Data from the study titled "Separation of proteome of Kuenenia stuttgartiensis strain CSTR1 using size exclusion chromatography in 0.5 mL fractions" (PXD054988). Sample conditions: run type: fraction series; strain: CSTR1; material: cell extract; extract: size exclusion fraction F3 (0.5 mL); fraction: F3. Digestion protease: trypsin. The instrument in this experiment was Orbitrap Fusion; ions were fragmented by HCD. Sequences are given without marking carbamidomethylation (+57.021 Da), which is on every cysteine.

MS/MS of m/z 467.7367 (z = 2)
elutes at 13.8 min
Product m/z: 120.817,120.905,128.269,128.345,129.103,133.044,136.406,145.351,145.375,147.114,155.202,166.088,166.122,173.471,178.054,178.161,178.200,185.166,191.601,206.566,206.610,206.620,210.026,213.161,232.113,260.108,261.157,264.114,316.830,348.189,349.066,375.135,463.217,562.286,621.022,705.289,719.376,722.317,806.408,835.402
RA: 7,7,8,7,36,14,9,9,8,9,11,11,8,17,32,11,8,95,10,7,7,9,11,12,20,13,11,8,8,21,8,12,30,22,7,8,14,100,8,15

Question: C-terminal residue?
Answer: Residue: lysine (K).

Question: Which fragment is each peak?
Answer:
  129.103 y1-H2O+
  133.044 Imm-C(cam)
  147.114 y1+
  185.166 a2+
  213.161 b2+
  232.113 y4++
  260.108 internal CV
  261.157 y2+
  348.189 y3+
  375.135 internal CVD
  463.217 y4+
  562.286 y5+
  705.289 y6-NH3+
  722.317 y6+
  835.402 y7+

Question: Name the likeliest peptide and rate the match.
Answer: VICVDSNK (0.99)

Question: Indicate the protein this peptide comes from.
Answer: UDP-glucose 6-dehydrogenase (tuaD, Q1Q302, Kuenenia stuttgartiensis), residues 26 to 33.

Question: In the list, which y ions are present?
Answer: y1, y2, y3, y4, y5, y6 and y7.

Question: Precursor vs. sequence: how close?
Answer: The m/z calculates to 467.7368, so the error is -0.1 ppm.

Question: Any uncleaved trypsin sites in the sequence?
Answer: Count: 0.